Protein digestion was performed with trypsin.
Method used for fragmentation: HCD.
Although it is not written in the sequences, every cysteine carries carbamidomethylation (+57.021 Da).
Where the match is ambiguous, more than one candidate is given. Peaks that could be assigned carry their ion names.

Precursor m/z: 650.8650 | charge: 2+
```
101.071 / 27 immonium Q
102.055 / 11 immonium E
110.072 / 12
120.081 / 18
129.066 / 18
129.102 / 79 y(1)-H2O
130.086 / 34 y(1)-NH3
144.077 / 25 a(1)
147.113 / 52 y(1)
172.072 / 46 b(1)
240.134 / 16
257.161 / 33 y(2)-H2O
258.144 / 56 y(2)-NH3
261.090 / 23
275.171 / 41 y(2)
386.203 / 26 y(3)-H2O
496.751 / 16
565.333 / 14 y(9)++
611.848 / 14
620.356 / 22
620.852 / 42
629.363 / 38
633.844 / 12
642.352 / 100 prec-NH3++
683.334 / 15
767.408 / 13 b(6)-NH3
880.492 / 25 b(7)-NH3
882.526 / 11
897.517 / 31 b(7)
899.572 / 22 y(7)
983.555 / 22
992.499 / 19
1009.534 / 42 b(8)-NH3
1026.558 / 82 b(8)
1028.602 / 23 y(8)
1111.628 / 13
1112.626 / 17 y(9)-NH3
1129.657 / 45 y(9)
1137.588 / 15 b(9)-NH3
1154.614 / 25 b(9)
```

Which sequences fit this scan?
[Carbamyl]-QTELRLLEQK (almost certain, 99%)

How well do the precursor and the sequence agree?
m/z calculated: 650.8646. Resulting error: +0.6 ppm.

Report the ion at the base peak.
You are looking at prec-NH3++ at m/z 642.352, which corresponds to the whole peptide after loss of ammonia.